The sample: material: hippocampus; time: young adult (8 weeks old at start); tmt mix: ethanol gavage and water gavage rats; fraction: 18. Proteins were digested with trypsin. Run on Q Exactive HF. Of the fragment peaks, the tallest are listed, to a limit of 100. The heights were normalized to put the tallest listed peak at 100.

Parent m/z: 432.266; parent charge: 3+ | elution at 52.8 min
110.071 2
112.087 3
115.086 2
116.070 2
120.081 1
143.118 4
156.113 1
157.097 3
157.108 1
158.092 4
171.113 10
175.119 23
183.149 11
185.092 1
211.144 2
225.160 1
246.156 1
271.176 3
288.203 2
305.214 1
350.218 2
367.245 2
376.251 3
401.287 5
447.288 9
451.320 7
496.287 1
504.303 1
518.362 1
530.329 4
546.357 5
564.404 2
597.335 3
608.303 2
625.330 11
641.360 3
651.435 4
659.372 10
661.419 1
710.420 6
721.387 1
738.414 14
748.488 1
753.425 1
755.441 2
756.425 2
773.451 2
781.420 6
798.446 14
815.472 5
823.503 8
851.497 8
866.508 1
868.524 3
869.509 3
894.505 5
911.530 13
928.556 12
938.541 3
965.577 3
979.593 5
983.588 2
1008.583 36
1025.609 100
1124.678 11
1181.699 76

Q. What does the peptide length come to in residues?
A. 11 residues long.

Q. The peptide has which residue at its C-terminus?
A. Arginine, R.

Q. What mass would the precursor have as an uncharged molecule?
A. A neutral mass of 1293.776 Da follows from (m/z − 1.00728) × 3.

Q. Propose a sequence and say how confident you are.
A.
1. LGVPIREELLR	high, 99%

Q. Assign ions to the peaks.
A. Imm-R-NH3 (112.087), a2 (143.118), internal GV (157.097), y1-H2O (157.108), y1-NH3 (158.092), b2 (171.113), y1 (175.119), internal PI-CO (183.149), internal PI (211.144), y2-NH3 (271.176), y2 (288.203), internal PIR (367.245), y3 (401.287), internal PIRE (496.287), y4 (530.329), internal PIREE (625.330), y5-H2O (641.360), y5 (659.372), internal PIREEL (738.414), y6-NH3 (798.446), y6 (815.472), a8 (866.508), b8 (894.505), y7-NH3 (911.530), y7 (928.556), y8-NH3 (1008.583), y8 (1025.609), y9 (1124.678), y10 (1181.699)